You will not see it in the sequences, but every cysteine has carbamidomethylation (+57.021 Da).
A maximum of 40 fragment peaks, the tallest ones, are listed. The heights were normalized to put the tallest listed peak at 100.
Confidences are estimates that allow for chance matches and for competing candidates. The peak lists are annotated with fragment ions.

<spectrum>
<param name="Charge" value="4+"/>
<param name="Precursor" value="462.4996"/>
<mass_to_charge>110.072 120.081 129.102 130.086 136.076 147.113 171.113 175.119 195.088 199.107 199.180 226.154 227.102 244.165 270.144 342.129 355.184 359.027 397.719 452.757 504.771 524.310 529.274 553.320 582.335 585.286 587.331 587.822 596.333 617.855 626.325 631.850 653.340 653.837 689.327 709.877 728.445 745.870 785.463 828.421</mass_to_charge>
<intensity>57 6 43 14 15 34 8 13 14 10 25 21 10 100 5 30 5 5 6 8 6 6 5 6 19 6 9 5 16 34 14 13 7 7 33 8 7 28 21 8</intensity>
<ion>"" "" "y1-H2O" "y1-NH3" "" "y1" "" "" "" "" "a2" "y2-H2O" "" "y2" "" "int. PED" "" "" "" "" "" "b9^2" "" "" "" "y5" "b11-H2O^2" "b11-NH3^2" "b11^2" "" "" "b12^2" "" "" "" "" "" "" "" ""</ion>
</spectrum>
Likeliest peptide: LIANRPRPEGSAPEDPK
Confidence in the match: very likely
Modified residues: none | Molecular formula: C79H131N25O26 | Calculated monoisotopic mass: 1845.9697 Da | Precursor error: -0.2 ppm | Bond coverage: 5 of 16 | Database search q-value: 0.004 | Protein's organism: Neurospora crassa | Precursor neutral mass: 1845.969 Da | Order taken from the database: L1-E9, G10-S11, P13-D15

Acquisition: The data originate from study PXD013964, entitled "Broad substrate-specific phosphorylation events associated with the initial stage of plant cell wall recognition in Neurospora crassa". Sample: Neurospora crassa. The sample: strain: FGSC 2489; genotype: wild type; medium: Vogel's salts, pre-grown on 2% sucrose; treatment: glucomannodextrins; dose: 2 mM; time: 2 minute. Digestion: trypsin. MS used: Q Exactive.